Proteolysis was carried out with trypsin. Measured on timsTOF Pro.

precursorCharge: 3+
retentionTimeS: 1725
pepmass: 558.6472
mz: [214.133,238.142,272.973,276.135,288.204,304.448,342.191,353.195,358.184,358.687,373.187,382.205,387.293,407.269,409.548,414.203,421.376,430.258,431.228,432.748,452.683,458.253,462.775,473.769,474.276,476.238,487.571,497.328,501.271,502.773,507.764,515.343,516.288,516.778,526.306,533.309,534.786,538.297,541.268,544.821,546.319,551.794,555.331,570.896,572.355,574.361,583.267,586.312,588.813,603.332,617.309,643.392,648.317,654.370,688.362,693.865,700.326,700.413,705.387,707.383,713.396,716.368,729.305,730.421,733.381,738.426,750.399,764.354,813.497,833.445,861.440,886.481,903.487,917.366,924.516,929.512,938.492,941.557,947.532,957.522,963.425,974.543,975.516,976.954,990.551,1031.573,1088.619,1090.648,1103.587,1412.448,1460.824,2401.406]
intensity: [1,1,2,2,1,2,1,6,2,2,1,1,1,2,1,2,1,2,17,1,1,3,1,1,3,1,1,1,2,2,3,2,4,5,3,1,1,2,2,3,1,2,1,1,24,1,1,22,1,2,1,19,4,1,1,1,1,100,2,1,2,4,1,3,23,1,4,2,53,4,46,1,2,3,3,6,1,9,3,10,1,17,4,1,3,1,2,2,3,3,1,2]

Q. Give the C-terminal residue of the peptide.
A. Arginine, R.

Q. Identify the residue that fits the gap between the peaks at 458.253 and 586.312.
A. Gap 128.059: glutamine (Q), residue mass 128.059.

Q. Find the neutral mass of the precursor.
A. From (m/z − 1.00728) × 3 we get 1672.920 Da.

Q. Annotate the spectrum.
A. 214.133 (b2); 276.135 (internal FQ); 288.204 (y2); 373.187 (internal PFQ); 430.258 (a4); 431.228 (b7++); 458.253 (b4); 507.764 (b9-NH3++); 544.821 (y10++); 551.794 (b10++); 555.331 (y5-NH3); 572.355 (y5); 586.312 (b5); 643.392 (y6); 648.317 (internal PFQFQ); 693.865 (b13++); 700.413 (y7); 705.387 (a6); 733.381 (b6); 813.497 (y8); 833.445 (a7); 861.440 (b7); 941.557 (y9); 1088.619 (y10)

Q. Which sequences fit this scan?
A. GRPFQFQLGAGQVIR (99%)

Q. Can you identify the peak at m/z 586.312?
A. m/z 586.312 corresponds to b5, i.e. the first 5 residues (GRPFQ), charge 1+.